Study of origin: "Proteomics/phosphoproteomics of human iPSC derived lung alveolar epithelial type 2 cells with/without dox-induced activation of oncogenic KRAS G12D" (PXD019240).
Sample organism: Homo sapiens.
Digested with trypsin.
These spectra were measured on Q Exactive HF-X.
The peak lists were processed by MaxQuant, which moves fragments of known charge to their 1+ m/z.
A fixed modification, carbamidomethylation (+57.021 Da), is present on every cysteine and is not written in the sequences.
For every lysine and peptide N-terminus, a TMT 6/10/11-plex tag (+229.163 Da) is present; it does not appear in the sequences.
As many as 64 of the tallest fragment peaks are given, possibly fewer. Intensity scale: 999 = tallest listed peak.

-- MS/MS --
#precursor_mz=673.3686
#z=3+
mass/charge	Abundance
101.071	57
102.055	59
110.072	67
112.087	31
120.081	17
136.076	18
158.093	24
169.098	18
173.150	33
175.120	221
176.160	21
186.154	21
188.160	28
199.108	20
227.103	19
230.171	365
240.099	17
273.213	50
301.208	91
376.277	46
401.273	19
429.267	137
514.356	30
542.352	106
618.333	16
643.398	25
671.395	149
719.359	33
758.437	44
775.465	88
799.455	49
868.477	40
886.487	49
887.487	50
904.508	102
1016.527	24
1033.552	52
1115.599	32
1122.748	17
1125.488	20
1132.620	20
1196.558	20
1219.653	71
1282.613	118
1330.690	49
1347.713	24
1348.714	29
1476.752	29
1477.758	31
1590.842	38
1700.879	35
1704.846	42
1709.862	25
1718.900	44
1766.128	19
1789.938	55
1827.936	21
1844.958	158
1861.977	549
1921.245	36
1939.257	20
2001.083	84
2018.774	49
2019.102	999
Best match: AQLEQSVEENKER
Estimated confidence: confident
Chemical formula: C79[13C]8H146N22[15N]2O30; Precursor mass error: -0.3 ppm; Matched intensity: 45%; Bond coverage: 10 of 12; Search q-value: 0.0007; Protein's organism: Homo sapiens; Observed mass: 2017.084 Da
Annotation:
ion	m/z
y1	175.120
y4	775.465
y5	904.508
y6	1033.552
y7	1132.620
y8	1219.653
y9	1347.713
y10	1476.752
b1	301.208
b2	429.267
b3	542.352
b4	671.395
b5	799.455
b6	886.487
y1-NH3	158.093
y4-NH3	758.437
y5-NH3	887.487
y6-NH3	1016.527
y7-NH3	1115.599
y9-NH3	1330.690
y12-NH3	1700.879
b6-H2O	868.477
a1	273.213
a2	401.273
a3	514.356
a4	643.398
Imm-Q	101.071
Imm-E	102.055
Imm-R-NH3	112.087
whole tag	230.171
y9 M+1	1348.714
y10 M+1	1477.758